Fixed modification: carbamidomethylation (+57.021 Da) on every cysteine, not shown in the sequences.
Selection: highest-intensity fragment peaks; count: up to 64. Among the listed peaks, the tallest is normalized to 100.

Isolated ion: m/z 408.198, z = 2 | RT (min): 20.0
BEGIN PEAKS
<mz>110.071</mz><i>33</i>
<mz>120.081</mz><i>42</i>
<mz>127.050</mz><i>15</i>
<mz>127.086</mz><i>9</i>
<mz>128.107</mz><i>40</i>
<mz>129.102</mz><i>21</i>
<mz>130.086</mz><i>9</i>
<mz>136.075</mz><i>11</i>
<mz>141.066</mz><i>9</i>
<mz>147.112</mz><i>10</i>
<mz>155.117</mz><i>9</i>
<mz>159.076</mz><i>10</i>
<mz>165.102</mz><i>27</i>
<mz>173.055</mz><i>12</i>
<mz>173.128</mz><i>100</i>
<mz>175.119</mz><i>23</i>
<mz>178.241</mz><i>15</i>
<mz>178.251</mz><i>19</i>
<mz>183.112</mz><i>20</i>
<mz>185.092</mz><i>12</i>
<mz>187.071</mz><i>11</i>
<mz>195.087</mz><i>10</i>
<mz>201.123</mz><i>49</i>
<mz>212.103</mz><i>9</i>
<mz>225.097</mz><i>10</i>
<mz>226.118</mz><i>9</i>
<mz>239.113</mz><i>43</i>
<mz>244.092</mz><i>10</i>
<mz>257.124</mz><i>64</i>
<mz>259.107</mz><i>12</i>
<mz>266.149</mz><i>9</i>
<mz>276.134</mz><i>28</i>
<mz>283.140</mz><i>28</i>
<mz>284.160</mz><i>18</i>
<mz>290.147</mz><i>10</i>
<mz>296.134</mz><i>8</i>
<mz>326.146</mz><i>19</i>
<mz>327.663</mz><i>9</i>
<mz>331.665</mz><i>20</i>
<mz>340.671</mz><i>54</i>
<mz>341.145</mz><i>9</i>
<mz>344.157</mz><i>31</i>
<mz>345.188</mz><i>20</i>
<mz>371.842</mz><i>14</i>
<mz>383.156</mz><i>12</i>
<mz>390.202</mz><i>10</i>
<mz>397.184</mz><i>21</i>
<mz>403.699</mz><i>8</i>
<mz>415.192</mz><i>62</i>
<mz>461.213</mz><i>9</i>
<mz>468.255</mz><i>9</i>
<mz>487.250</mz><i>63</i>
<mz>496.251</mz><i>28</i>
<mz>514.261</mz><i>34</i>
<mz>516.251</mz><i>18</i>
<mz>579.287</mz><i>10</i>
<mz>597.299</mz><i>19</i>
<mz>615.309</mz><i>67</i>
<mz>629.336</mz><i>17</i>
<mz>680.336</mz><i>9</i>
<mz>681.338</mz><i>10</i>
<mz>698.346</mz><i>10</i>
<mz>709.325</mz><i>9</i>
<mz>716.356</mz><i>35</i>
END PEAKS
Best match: GDGVPNEK
How sure: 50%
Assigned peaks: y1 at 147.112, y3 at 390.202, y4 at 487.250, b2 at 173.055, y1-H2O at 129.102, y1-NH3 at 130.086

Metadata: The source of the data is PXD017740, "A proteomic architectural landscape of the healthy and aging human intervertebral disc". The biological material was derived from Homo sapiens. Conditions of this sample: material: intervertebral disc; extract: 4M guanidine hydrochloride extract, tryptic peptides; fraction: high pH reversed-phase fraction 2. The peptides come from proteins digested with trypsin. Instrument used: Orbitrap Fusion Lumos. Fragmentation used: HCD.